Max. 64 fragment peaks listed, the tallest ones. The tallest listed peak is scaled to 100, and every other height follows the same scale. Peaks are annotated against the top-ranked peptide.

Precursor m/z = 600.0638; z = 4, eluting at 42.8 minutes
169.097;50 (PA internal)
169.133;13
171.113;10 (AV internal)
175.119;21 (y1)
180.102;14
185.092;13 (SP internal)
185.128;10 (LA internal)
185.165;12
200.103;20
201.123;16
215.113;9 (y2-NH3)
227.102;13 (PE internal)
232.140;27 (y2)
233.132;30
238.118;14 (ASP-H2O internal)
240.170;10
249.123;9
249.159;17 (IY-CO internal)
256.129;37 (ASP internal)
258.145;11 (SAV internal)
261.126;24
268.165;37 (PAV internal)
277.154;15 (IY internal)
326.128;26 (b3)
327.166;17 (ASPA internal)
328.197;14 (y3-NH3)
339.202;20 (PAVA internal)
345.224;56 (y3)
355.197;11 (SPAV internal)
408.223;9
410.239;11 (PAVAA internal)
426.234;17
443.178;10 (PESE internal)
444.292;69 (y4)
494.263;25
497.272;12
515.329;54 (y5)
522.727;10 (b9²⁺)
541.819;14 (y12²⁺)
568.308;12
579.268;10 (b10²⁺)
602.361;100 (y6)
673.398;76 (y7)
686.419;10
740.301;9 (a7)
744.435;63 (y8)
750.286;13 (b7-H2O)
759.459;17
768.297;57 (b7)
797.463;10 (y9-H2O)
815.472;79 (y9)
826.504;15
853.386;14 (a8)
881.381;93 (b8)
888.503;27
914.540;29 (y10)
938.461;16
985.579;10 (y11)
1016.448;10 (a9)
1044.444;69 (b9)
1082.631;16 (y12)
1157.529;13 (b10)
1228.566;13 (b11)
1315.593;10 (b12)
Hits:
1. MGHPESEIYLASPAVAAASAVLGR: 0.99
Modifications: none
Backbone bonds with an ion: 18 of 23
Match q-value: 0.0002
Protein: 3-isopropylmalate dehydratase large subunit (leuC, A3DHI4)
Position in protein: 389-412
Species: Acetivibrio thermocellus
Measured neutral mass: 2396.226 Da
Order not shown by the fragments: M1-H3, P4-E7

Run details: The protease here was trypsin. Peptides were fragmented with HCD and the spectra were recorded on Q Exactive.